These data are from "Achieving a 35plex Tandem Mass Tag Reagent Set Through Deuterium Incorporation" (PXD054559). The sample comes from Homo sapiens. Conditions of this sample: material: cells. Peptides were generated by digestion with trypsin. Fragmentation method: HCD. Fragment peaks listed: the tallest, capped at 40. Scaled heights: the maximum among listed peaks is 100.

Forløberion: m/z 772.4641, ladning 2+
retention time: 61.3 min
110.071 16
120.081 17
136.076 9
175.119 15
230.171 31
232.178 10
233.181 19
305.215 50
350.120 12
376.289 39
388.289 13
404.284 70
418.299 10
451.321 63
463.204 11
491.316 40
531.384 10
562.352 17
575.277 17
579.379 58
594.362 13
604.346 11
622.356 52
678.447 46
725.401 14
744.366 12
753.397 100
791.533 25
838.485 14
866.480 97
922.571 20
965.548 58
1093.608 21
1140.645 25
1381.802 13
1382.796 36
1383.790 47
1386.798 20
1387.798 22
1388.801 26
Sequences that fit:
1) (tmtpro)-VSMMLVQK(tmtpro) - 0.99
Mods: a TMTpro tag on the N-terminus and a TMTpro tag on K8
Monoisotopic mass: 1542.9123 Da
Share of listed intensity explained: 71%
Backbone bonds with an ion: 7 of 7
Protein: tRNA (32-2'-O)-methyltransferase regulator THADA (THADA, Q6YHU6)
What each peak is:
451.321: y1
579.379: y2
678.447: y3
791.533: y4
922.571: y5
1140.645: y7
404.284: b1
491.316: b2
622.356: b3
753.397: b4
866.480: b5
965.548: b6
1093.608: b7
562.352: y2-NH3
604.346: b3-H2O
376.289: a1
594.362: a3
725.401: a4
838.485: a5
350.120: internal SMM
463.204: internal SMML
305.215: intact tag